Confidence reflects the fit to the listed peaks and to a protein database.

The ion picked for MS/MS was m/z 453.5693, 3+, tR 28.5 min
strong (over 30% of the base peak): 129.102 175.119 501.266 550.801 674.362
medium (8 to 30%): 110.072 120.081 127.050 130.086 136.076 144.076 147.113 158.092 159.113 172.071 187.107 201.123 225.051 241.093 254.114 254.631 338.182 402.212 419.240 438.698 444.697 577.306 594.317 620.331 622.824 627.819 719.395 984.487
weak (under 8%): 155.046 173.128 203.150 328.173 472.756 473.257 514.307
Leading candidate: NGSVGNRPSAPFR
Estimated confidence: 99%
Molecular formula: C57H91N21O18 | Calculated monoisotopic mass: 1357.6851 Da | Precursor mass error: +0.7 ppm | Explained intensity: 60% | Protein: G protein-coupled receptor class C group 5 member B (GPRC5B, A0A8D1MV48) | Position in protein: 344-356 | Order not fixed by the main ion series: N6-R7, S9-A10, P11-F12
Fragment matches:
ion	m/z
y9^2	501.27
y10^2	550.80
y1	175.12
y6	674.36
internal-SV-CO	159.11
y11^2	594.32
y12^2	622.82
immonium F	120.08
b2	172.07
internal-SV	187.11
a2	144.08
y3	419.24
b3-H2O	241.09
y1-NH3	158.09
y5	577.31
y3-NH3	402.21
b2-NH3	155.05
internal-GNR	328.17
y8^2 isotope	473.26
y8^2	472.76

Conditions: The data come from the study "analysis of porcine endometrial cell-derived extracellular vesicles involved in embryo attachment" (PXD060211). The specimen is from Sus scrofa domesticus. EVs isolated from serum-free conditioned medium of primary endometrial cells; proteins separated by 12.5% SDS-PAGE, in-gel trypsin digestion; nano-RP C18 LC (100 min gradient) on Q Exactive Plus, DDA; emPAI quantification. Sample details: strain: primary endometrial cells; material: extracellular vesicles from cell culture medium; medium: DMEM without fetal bovine serum. Cleaved with trypsin.